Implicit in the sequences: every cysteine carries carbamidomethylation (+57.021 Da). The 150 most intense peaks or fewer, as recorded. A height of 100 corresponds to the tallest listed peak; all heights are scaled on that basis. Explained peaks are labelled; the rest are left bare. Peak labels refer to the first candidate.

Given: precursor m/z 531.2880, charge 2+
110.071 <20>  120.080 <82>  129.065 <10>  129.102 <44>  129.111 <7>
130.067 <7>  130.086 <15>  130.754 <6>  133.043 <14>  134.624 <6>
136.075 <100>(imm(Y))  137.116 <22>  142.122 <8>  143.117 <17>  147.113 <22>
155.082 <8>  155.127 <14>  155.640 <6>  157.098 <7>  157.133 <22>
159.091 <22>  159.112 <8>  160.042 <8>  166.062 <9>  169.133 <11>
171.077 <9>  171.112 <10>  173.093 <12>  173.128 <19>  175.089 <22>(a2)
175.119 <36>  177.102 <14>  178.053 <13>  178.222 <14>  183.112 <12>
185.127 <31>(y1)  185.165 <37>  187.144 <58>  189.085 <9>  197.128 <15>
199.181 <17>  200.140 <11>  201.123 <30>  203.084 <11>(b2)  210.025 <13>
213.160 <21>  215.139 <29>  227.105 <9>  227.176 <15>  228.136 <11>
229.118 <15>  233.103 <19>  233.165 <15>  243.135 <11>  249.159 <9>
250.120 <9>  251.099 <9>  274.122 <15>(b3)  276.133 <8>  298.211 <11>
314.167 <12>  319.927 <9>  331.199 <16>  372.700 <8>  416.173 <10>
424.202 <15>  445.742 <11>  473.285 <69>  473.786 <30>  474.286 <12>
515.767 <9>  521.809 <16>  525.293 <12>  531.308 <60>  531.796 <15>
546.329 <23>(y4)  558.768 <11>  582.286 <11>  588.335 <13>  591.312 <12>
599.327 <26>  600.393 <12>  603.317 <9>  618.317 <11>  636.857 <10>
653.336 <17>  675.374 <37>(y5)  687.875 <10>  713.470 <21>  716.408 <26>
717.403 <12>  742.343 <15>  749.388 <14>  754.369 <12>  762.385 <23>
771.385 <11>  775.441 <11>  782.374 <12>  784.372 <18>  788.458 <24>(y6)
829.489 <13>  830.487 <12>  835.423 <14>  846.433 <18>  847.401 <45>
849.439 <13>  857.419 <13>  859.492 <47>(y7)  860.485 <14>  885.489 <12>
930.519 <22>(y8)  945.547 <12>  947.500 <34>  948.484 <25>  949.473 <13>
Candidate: MAALEVYVR[Label:13C(6)15N(4)]
Confidence in the match: 85%
Other candidates: something unlisted (15%)
Mods: a heavy SILAC label on R9
Theoretical neutral mass: 1060.5615 Da
Precursor mass error: -0.0 ppm
Bond coverage: 6 of 8
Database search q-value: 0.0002
Source protein: Acetyl-CoA carboxylase 1 (ACACA, Q13085)
Protein positions: 1147-1155

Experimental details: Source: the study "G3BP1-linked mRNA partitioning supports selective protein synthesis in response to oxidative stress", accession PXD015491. The sample was prepared from Homo sapiens. Recorded for this sample: strain: PC-3; material: cells; extract: streptavidin pull-down of APEX-biotinylated proteins; silac mix: light empty-vector APEX control and heavy APEX-G3BP1. For digestion, trypsin was used. Fragmentation by HCD; spectra measured on Orbitrap Fusion Lumos.